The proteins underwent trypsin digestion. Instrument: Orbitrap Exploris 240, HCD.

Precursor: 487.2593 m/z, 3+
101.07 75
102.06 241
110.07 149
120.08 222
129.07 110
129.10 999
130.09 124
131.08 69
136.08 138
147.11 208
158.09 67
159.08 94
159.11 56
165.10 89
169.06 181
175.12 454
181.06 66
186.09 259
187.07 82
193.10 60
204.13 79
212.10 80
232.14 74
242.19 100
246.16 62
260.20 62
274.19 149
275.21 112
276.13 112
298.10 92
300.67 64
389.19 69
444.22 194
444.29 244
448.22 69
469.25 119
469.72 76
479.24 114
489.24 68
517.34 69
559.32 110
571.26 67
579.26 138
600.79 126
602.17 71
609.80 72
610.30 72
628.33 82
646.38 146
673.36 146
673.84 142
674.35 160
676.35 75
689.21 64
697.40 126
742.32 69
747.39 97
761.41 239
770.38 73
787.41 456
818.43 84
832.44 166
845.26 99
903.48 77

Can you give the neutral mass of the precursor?
1458.756 Da [(m/z − 1.00728) × 3].

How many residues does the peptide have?
It contains 13 residues.

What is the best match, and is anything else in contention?
LKEGEAADEELKK
ID confidence: secure
Competing matches: none in contention

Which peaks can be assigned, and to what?
102.06 -> immonium E, 129.10 -> y1-H2O, 130.09 -> y1-NH3, 147.11 -> y1, 242.19 -> b2, 275.21 -> y2, 517.34 -> y4, 600.79 -> y11-H2O^2, 609.80 -> y11^2, 610.30 -> y11^2+i, 628.33 -> b6, 646.38 -> y5, 673.84 -> y12^2, 674.35 -> y12^2+i, 761.41 -> y6, 832.44 -> y7, 903.48 -> y8

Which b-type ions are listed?
b2 and b6.

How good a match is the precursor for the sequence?
The mass error is -0.4 ppm, as the calculated m/z is 487.2595.

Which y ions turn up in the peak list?
y1, y2, y4, y5, y6, y7, y8, y11 and y12.